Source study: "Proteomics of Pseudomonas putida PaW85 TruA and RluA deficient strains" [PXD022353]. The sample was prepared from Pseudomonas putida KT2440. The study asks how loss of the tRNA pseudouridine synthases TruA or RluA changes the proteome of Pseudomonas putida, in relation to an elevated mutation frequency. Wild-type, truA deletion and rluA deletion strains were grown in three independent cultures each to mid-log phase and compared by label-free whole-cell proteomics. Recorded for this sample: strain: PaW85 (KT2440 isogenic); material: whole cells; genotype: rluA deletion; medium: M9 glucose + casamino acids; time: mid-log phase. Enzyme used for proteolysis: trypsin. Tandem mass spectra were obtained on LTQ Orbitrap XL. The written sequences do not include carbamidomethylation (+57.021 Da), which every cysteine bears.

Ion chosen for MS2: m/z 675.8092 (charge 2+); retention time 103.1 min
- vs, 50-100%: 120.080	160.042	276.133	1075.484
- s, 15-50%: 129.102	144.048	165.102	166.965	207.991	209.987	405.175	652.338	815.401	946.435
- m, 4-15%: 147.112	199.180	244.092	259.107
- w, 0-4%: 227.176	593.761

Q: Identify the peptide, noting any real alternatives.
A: FQEMYSFRDK
Probability: 0.99
Alternative assignments: none found

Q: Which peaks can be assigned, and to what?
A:
m/z 120.080: immonium F
m/z 129.102: y1-H2O
m/z 147.112: y1
m/z 259.107: b2-NH3
m/z 276.133: b2
m/z 405.175: b3
m/z 652.338: y5
m/z 815.401: y6
m/z 946.435: y7
m/z 1075.484: y8

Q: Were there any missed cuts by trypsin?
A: Cleavage was missed after R8, for a total of 1.